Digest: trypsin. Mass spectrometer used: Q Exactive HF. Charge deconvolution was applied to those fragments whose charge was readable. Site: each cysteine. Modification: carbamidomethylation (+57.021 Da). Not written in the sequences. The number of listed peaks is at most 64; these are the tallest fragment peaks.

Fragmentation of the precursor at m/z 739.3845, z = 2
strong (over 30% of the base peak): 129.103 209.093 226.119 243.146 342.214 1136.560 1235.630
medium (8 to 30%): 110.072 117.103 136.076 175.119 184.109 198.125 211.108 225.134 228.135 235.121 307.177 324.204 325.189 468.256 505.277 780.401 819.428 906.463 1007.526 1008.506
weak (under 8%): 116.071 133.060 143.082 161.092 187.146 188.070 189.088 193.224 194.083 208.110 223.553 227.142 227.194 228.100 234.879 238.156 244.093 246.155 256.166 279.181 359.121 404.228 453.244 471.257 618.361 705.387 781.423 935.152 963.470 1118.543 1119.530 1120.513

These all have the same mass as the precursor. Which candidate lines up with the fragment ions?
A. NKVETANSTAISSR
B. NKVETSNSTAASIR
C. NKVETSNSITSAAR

Answer: C (NKVETSNSITSAAR). Series b and y, matched ions: 8 for A, 11 for B and 14 for C.

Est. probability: 0.99
Identified fragments: internal AA at 143.082; internal TS-CO at 161.092; y1 at 175.119; internal TS at 189.088; b2-H2O at 225.134; b2-NH3 at 226.119; b2 at 243.146; y2 at 246.155; b3-H2O at 324.204; b3-NH3 at 325.189; b3 at 342.214; y4 at 404.228; b4-H2O at 453.244; b4 at 471.257; y5 at 505.277; y6 at 618.361; y7 at 705.387; y8 at 819.428; y9 at 906.463; y10 at 1007.526; y11-H2O at 1118.543; y11-NH3 at 1119.530; y11 at 1136.560; y12 at 1235.630